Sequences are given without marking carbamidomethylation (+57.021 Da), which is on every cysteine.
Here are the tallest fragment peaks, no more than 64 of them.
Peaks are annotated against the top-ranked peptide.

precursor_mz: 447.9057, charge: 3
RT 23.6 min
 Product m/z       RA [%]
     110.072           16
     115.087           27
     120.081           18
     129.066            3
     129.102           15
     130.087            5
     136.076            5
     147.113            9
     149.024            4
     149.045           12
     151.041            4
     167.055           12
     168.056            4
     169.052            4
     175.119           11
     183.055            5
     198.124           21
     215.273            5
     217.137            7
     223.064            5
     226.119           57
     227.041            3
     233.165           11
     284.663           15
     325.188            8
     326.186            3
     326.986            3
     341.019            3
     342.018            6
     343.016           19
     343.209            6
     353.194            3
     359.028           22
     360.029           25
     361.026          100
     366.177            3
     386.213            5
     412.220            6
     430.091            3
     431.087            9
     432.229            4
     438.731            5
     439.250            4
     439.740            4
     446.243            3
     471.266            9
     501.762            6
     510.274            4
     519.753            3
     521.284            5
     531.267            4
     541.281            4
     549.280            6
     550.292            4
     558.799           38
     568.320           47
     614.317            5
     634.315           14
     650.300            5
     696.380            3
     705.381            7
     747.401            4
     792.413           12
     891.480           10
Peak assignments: y1 +R (175.119); y3 +PA (343.209); y5 +GA (471.266); y6 +P (568.320); y6^2 (284.663); y7 +H (705.381); y7^2 (353.194); y8 +S (792.413); y9 +V (891.480); y9^2 (446.243); y10^2 +Q (510.274); y11^2 +P (558.799); b2 +PQ (226.119); b5 +PQV (550.292); y3-NH3 (326.186); y10-NH3^2 (501.762); y12-NH3^2 (614.317); a2 (198.124); int. PQV (325.188); int. PQVS (412.220); int. PQVSH (549.280); immonium H (110.072)
Possible peptides:
#1 PQPQVSHPGAPAR, probability 0.99
PTMs: none
Elemental formula: C58H92N20O17
Calculated mass: 1340.6949 Da
Precursor error: +0.3 ppm
Matched intensity: 42%
Cleavages seen: 9 of 12
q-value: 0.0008
Protein: Uncharacterized protein (Esi_0022_0102, D8LIG6)
Location: 59-71
Observed mass: 1340.695 Da
Order taken from the database: P1-Q2, G9-A10, P11-A12

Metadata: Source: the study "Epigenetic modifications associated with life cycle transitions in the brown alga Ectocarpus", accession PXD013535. The biological source of the sample is Ectocarpus siliculosus. Conditions of this sample: strain: Ec32; material: histones from isolated nuclei; extract: acid-extracted histones, SDS-PAGE gel band, protease digest. The enzyme used for digestion was trypsin. The mass spectrometer used was Q Exactive HF-X, with HCD as the fragmentation method.